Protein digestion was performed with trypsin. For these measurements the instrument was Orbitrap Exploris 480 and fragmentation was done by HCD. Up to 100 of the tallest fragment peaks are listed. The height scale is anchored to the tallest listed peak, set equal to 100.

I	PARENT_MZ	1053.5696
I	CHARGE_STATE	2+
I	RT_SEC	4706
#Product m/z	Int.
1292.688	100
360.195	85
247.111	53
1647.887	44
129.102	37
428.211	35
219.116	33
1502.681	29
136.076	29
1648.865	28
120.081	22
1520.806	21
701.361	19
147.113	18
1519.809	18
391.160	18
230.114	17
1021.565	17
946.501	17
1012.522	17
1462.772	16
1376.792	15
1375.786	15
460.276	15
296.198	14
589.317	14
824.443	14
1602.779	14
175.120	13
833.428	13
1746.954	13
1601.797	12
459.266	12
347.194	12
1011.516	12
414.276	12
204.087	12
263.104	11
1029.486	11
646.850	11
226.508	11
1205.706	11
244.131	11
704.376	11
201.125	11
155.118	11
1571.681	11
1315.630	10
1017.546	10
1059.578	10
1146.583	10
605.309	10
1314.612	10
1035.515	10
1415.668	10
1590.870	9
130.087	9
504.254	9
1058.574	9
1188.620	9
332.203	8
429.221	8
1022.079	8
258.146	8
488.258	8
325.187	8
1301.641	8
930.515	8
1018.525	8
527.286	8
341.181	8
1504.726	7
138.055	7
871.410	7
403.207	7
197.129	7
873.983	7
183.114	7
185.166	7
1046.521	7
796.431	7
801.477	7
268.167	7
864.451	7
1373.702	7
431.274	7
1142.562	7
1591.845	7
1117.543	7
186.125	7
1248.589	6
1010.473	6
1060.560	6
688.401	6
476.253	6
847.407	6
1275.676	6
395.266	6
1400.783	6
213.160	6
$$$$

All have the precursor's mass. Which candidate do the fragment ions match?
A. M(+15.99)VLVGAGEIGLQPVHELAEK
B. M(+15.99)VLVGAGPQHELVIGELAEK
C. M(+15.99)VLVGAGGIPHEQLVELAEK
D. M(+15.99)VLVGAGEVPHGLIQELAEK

Answer: C

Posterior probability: 99%
Interpreted peaks: 1292.688 (y11) | 360.195 (b3) | 247.111 (b2) | 1647.887 (y16) | 129.102 (y1-H2O) | 219.116 (a2) | 1520.806 (y14 iso1) | 701.361 (b8) | 147.113 (y1) | 1519.809 (y14) | 1021.565 (prec-CH4SO++) | 1462.772 (y13) | 460.276 (y4) | 296.198 (b3-CH4SO) | 589.317 (y5) | 824.443 (y16++) | 1746.954 (y17) | 459.266 (b4) | 347.194 (y3) | 646.850 (y11++) | 704.376 (PHEQLV internal) | 1059.578 (y9 iso1) | 605.309 (PHEQL internal) | 1590.870 (y15) | 130.087 (y1-NH3) | 1058.574 (y9) | 332.203 (a3) | 258.146 (y2-H2O) | 325.187 (GGIP internal) | 930.515 (y18++) | 873.983 (y17++) | 183.114 (b2-CH4SO) | 185.166 (VL-CO internal) | 796.431 (b9-H2O) | 801.477 (y7) | 268.167 (GIP internal) | 688.401 (y6) | 1275.676 (y11-NH3) | 395.266 (b4-CH4SO) | 213.160 (VL internal)